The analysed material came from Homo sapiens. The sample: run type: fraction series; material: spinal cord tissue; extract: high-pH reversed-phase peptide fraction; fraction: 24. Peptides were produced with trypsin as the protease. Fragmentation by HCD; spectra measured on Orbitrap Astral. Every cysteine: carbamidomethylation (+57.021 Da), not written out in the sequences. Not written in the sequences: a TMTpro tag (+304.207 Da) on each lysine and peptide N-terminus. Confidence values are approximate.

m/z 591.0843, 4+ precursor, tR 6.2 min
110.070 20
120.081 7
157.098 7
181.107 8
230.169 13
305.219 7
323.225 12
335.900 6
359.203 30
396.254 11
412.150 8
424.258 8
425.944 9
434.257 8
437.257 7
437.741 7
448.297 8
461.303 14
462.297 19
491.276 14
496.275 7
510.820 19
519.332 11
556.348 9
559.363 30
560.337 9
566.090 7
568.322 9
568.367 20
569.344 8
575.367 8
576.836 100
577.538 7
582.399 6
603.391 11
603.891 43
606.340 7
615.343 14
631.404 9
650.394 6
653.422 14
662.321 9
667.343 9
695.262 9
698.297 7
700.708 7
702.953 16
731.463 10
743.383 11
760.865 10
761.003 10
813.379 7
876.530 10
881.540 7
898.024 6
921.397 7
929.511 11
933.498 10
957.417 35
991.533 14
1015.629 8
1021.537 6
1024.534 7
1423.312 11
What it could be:
- KPSITAVVGSMDAHPSR, 99%
PTMs: only the fixed ones; Calculated mass: 2360.3131 Da; Precursor error: -2.1 ppm; Matched intensity: 30%; Cleavages seen: 9 of 16; Source protein: Protein argonaute-1 (AGO1, Q9UL18); Residues: 606-622; Measured neutral mass: 2360.308 Da; Stretches of unproven order: K1-S3, I4-T5, M11-D12, A13-H14, P15-R17
Fragment assignments:
110.070 20 Imm-H
120.081 7 ?
157.098 7 ?
181.107 8 ?
230.169 13 ?
305.219 7 ?
323.225 12 ?
335.900 6 ?
359.203 30 y_3
396.254 11 ?
412.150 8 ?
424.258 8 ?
425.944 9 ?
434.257 8 ?
437.257 7 ?
437.741 7 ?
448.297 8 ?
461.303 14 b_3(2+)
462.297 19 ?
491.276 14 ?
496.275 7 ?
510.820 19 ?
519.332 11 ?
556.348 9 ?
559.363 30 b_5-H2O(2+)
560.337 9 ?
566.090 7 ?
568.322 9 ?
568.367 20 b_5(2+)
569.344 8 ?
575.367 8 ?
576.836 100 ?
577.538 7 ?
582.399 6 ?
603.391 11 ?
603.891 43 b_6(2+)
606.340 7 ?
615.343 14 ?
631.404 9 ?
650.394 6 ?
653.422 14 b_7(2+)
662.321 9 ?
667.343 9 ?
695.262 9 ?
698.297 7 ?
700.708 7 ?
702.953 16 b_8(2+)
731.463 10 b_9(2+)
743.383 11 ?
760.865 10 ?
761.003 10 ?
813.379 7 y_7
876.530 10 ?
881.540 7 ?
898.024 6 b_12(2+)
921.397 7 ?
929.511 11 ?
933.498 10 ?
957.417 35 y_9
991.533 14 ?
1015.629 8 ?
1021.537 6 ?
1024.534 7 ?
1423.312 11 ?